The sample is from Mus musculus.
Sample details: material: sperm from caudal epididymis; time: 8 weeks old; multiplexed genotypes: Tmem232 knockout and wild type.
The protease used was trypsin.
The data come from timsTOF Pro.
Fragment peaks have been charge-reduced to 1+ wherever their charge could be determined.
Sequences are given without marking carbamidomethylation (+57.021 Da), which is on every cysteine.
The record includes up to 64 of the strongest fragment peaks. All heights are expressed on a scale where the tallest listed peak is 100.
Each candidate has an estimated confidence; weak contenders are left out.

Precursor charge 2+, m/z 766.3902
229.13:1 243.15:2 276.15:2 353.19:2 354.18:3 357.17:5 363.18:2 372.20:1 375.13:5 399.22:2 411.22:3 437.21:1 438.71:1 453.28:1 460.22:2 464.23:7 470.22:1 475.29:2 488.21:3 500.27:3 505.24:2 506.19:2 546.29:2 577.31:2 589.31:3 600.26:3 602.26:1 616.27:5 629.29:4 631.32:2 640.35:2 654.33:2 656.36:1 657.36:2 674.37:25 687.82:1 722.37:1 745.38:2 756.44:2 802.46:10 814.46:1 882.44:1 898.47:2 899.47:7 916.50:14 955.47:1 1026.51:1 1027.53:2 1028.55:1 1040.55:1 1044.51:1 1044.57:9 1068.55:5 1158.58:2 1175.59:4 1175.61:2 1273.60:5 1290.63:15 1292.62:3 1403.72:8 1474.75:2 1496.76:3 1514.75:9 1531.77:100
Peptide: GAIDMQNKPITSEK
Chance of being right: 0.99
Close rivals: none
Modifications: none
Theoretical neutral mass: 1530.7712 Da
Share of listed intensity explained: 76%
Source protein: ATP-dependent 6-phosphofructokinase, platelet type (Pfkp, Q9WUA3)
Position in protein: 273-286
Observed mass: 1530.766 Da
Order not shown by the fragments: E13-K14
Identified fragments:
276.15	y2+
363.18	y3+
464.23	y4+
577.31	y5+
674.37	y6+
802.46	y7+
916.50	y8+
1044.57	y9+
1175.61	y10+
1290.63	y11+
1403.72	y12+
1474.75	y13+
357.17	b4+
488.21	b5+
616.27	b6+
955.47	b9+
1068.55	b10+
656.36	y6-H2O+
899.47	y8-NH3+
1027.53	y9-NH3+
1158.58	y10-NH3+
1273.60	y11-NH3+
460.22	a5+
1040.55	a10+
1531.77	precursor+
375.13	DMQ internal
399.22	PITS internal
453.28	NKPI internal